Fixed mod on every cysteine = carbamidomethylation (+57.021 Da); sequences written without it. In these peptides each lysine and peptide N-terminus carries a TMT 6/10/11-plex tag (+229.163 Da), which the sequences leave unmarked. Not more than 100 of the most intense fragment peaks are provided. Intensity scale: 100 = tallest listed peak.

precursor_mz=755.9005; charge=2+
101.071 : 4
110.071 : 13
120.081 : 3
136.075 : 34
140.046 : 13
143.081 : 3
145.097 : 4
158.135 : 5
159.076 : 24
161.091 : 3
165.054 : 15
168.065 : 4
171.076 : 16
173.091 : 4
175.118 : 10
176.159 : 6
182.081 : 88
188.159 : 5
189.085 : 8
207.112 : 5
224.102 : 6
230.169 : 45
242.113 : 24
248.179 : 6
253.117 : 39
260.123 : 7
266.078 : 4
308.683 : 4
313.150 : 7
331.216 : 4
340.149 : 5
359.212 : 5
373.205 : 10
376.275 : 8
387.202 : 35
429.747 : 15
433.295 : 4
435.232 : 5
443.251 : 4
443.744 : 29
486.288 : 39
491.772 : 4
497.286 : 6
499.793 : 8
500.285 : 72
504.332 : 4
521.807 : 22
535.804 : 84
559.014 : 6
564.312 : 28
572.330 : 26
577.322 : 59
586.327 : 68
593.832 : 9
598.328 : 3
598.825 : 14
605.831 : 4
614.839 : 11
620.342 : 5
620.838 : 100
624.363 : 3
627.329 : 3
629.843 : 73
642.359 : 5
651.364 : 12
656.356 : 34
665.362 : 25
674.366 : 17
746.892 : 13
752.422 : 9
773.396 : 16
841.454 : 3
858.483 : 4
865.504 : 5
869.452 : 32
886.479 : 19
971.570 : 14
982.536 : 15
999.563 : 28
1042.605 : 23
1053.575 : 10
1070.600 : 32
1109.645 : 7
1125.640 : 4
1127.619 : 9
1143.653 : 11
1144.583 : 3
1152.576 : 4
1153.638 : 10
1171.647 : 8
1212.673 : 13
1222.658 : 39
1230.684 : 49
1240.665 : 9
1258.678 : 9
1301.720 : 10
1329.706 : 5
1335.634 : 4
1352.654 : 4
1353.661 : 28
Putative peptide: EREELLATSAY (prob. 99%)
Mods: only the fixed ones
Molecular formula: C63[13C]4H108N15[15N]O23
Error: -0.9 ppm
Bonds covered: 8 of 10
Measured neutral mass: 1509.786 Da
Termini: one end was not made by the enzyme
Interpreted peaks: 136.08 = Y immonium, 145.10 = internal AT-CO, 159.08 = internal SA, 161.09 = internal TS-CO, 171.08 = internal TS-H2O, 173.09 = internal AT, 182.08 = y1, 189.09 = internal TS, 230.17 = whole tag, 242.11 = internal ATS-H2O, 253.12 = y2, 260.12 = internal ATS, 331.22 = a1, 340.15 = y3, 359.21 = b1, 373.21 = internal LATS, 435.23 = b5-NH3^2+, 443.74 = b5^2+, 491.77 = b6-NH3^2+, 500.29 = b6^2+, 535.80 = b7^2+, 577.32 = b8-H2O^2+, 586.33 = b8^2+, 620.84 = b9-H2O^2+, 627.33 = b3-NH3, 629.84 = b9^2+, 656.36 = b10-H2O^2+, 665.36 = b10^2+, 746.89 = parent-H2O^2+, 773.40 = b4, 858.48 = a5, 869.45 = b5-NH3, 886.48 = b5, 971.57 = a6, 982.54 = b6-NH3, 999.56 = b6, 1042.61 = a7, 1053.58 = b7-NH3, 1070.60 = b7, 1143.65 = a8, 1152.58 = y10, 1153.64 = b8-H2O, 1171.65 = b8, 1230.68 = a9, 1240.67 = b9-H2O, 1258.68 = b9, 1301.72 = a10, 1329.71 = b10

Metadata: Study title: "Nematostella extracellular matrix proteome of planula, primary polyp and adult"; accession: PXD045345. The sample originates from Nematostella vectensis. Experimental condition: material: decellularized mesoglea (extracellular matrix). Protease for the digest: trypsin. Tandem mass spectra were obtained on Q Exactive.